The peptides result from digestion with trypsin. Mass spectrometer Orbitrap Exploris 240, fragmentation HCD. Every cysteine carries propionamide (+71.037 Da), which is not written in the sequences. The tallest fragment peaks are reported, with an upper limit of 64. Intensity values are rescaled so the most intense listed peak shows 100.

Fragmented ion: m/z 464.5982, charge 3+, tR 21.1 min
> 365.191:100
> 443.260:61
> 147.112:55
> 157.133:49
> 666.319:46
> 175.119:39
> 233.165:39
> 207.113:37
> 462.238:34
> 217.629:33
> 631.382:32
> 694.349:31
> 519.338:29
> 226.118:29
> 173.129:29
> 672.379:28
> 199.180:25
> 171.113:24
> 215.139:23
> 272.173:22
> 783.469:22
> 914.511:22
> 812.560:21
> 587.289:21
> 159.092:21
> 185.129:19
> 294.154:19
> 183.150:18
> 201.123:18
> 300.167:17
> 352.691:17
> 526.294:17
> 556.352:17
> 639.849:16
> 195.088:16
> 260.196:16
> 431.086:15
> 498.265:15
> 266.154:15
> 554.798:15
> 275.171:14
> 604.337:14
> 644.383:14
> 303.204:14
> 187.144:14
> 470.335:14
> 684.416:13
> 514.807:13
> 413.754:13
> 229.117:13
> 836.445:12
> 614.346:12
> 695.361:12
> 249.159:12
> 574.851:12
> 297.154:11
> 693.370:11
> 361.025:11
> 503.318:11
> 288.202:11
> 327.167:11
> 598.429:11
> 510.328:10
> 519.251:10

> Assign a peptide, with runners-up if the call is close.
LAVGHMVQLPAGAK
Posterior probability: 0.99

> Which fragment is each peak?
147.112 (y1) | 157.133 (a2) | 185.129 (b2) | 201.123 (y2-NH3) | 226.118 (int PAG) | 275.171 (y3) | 294.154 (int VGH) | 297.154 (int PAGA) | 365.191 (int AVGH) | 443.260 (y5) | 526.294 (y10++) | 554.798 (y11++) | 556.352 (y6) | 604.337 (y12++) | 614.346 (b13-H2O++) | 639.849 (y13++) | 684.416 (y7) | 783.469 (y8) | 836.445 (b8) | 914.511 (y9)

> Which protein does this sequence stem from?
Lanosterol 14-alpha demethylase (Cyp51a1, Q8K0C4), residues 46 to 59.

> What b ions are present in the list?
b2 and b8.